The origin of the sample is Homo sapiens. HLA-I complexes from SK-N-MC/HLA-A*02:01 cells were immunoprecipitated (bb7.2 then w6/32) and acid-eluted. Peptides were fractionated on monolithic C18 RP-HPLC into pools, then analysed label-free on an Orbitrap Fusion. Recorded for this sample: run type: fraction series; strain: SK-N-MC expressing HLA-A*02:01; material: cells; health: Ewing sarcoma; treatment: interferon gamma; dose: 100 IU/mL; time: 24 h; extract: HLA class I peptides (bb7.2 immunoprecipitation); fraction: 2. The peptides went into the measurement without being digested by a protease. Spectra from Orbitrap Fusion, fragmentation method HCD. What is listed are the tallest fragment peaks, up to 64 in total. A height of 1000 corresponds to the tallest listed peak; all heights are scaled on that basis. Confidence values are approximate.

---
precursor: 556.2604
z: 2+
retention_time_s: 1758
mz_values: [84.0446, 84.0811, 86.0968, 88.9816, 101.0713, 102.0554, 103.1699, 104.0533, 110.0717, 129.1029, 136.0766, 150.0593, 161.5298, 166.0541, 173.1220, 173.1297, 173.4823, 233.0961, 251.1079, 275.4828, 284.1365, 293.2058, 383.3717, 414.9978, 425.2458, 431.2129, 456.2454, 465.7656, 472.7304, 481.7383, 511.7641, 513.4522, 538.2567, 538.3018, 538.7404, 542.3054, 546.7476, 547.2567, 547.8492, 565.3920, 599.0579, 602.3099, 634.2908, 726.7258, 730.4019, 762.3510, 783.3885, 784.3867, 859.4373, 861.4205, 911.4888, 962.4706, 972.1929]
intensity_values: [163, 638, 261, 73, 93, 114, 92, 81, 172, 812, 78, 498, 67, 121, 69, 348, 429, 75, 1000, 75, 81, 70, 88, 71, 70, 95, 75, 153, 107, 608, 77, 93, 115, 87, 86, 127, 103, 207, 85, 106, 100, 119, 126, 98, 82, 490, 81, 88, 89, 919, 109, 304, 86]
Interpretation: KVM(ox)DGSQVTM
Reliability: 0.99
Modified residues: oxidation on M3 | Theoretical neutral mass: 1110.5049 Da | Intensity explained: 52% | Protein: Myosin light chain kinase, smooth muscle (MYLK, Q15746) | Location: 633-642
Annotated peaks: {"251.11": "y2", "861.42": "b8", "84.08": "immonium K-NH3", "481.74": "b9 2+", "150.06": "y1", "762.35": "b7", "962.47": "b9", "547.26": "b5", "84.04": "immonium Q-NH3", "634.29": "b6", "472.73": "b9-H2O 2+", "431.21": "b8 2+", "101.07": "immonium Q", "104.05": "immonium M", "233.10": "y2-H2O"}